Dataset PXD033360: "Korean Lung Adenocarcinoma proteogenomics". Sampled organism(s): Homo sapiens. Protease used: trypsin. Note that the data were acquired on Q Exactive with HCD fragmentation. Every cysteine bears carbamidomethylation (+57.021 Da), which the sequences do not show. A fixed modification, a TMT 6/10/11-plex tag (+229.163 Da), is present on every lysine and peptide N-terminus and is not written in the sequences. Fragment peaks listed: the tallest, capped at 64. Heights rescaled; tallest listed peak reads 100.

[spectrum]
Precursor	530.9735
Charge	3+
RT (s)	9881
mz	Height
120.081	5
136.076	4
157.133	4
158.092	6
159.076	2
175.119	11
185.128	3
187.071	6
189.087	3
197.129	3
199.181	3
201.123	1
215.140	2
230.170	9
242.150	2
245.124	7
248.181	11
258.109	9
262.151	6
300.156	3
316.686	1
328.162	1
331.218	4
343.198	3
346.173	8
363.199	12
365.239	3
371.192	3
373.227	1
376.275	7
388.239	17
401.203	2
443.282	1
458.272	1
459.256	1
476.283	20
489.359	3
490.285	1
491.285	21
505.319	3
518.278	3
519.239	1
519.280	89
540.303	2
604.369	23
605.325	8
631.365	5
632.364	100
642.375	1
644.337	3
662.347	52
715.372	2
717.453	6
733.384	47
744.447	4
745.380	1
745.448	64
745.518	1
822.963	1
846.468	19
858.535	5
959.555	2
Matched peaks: 157.133 (internal LA-CO), 158.092 (y1-NH3), 159.076 (internal GE-CO), 175.119 (y1), 185.128 (internal LA), 187.071 (internal GE), 189.087 (internal TS), 197.129 (internal IT-H2O), 215.140 (internal IT), 230.170 (whole tag), 242.150 (internal LAG), 245.124 (y2-NH3), 258.109 (internal AGE), 262.151 (y2), 300.156 (internal GEI), 331.218 (b1), 346.173 (y3-NH3), 363.199 (y3), 371.192 (internal LAGE), 388.239 (b2), 401.203 (internal GEIT), 458.272 (y4-H2O), 459.256 (y4-NH3), 476.283 (y4), 491.285 (a3), 519.280 (b3), 604.369 (a4), 605.325 (y5), 632.364 (b4), 644.337 (y6-H2O), 662.347 (y6), 715.372 (y7-H2O), 717.453 (a5), 733.384 (y7), 745.448 (b5), 846.468 (y8), 858.535 (b6), 959.555 (y9)
Suggested sequence: TGMILLAGEITSR
Confidence: 99%
Modified residues: only the fixed ones | Molecular formula: C66[13C]4H124N17[15N]O21S | Cleavages seen: 12 of 12 | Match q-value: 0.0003 | Protein match: S-adenosylmethionine synthase isoform type-2 (MAT2A, P31153) | Location: 62-74 | Protein's organism: Homo sapiens | Precursor neutral mass: 1589.899 Da | Order taken from the database: none